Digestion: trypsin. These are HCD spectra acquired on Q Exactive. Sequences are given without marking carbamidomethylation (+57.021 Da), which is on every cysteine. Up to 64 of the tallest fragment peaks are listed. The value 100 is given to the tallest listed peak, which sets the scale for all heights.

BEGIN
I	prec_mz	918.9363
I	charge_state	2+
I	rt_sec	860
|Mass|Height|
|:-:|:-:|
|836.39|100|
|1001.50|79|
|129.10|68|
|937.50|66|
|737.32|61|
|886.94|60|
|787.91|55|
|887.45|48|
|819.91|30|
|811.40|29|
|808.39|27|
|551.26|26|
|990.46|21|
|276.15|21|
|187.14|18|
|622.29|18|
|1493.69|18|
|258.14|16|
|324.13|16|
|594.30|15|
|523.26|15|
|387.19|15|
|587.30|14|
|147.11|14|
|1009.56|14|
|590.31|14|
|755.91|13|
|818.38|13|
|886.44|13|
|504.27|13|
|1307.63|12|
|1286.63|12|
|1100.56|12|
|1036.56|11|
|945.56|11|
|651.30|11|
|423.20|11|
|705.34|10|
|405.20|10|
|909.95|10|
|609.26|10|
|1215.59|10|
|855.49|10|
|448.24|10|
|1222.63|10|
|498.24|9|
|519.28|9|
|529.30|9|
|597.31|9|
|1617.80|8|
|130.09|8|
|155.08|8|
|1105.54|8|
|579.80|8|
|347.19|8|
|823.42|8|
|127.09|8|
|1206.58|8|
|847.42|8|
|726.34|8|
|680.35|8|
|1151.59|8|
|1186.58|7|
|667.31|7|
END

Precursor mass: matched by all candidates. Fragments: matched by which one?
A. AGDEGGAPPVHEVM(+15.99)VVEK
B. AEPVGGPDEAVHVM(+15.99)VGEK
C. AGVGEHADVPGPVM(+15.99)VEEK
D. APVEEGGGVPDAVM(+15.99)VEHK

Choice C, AGVGEHADVPGPVM(+15.99)VEEK. Matched b and y ions per candidate: 2 for A, 2 for B, 17 for C and 1 for D.

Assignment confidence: 0.90
What each peak is: internal PG-CO 127.09; y1-H2O 129.10; y1-NH3 130.09; y1 147.11; internal PG 155.08; y2-H2O 258.14; y2 276.15; internal GEH 324.13; y3-H2O 387.19; y3 405.20; internal VGEH 423.20; internal PGPVM(+15.99) 498.24; y4 504.27; a6 523.26; b6 551.26; y5-CH4SO 587.30; a7 594.30; internal PGPVM(+15.99)V 597.31; b7 622.29; y5 651.30; b14^2+ 667.31; b8 737.32; a9 808.39; b9-H2O 818.38; b9 836.39; y7 847.42; y8-H2O 886.44; precursor-CH4SO^2+ 886.94; y9-CH4SO 937.50; b11 990.46; y9 1001.50; y10-CH4SO 1036.56; y10 1100.56; y11-CH4SO 1151.59; b13 1186.58; y11 1215.59; y12-CH4SO 1222.63; y12 1286.63
Probably co-isolated: TLKGETTTEAVDAATAEK, charge 2, m/z 918.46; its peaks: y3 347.19; y4 448.24; y5 519.28; b5 529.30; y6 590.31; y7 705.34; y11 1105.54; y12 1206.58; y13 1307.63; y15 1493.69